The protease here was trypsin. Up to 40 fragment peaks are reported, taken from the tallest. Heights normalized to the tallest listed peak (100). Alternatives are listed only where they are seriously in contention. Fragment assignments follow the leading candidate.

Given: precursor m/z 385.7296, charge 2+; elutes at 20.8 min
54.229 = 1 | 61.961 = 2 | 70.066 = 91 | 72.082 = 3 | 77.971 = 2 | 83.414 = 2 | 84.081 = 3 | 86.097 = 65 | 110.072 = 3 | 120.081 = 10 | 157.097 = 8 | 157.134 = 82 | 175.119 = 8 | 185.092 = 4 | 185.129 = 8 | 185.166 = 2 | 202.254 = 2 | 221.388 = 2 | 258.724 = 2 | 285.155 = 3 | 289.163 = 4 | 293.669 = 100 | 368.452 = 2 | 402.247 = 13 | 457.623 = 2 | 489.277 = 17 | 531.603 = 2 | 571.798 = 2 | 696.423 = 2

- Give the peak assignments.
  - 175.119: y1
- 289.163: y2
- 402.247: y3
- 489.277: y4
- 293.669: y5(2+)
- 185.129: b2
- 285.155: y5-17(2+)
- 157.134: a2
- 157.097: internal PS-28
- 185.092: internal PS
- 70.066: immonium P
- 86.097: immonium L/I

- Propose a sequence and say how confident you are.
  1. AIPSLNR [98%]

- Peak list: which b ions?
  b2.

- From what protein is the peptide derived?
  Probable L-asparaginase (ansA, O25424, Helicobacter pylori), residues 42 to 48.

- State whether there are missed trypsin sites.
  None were missed.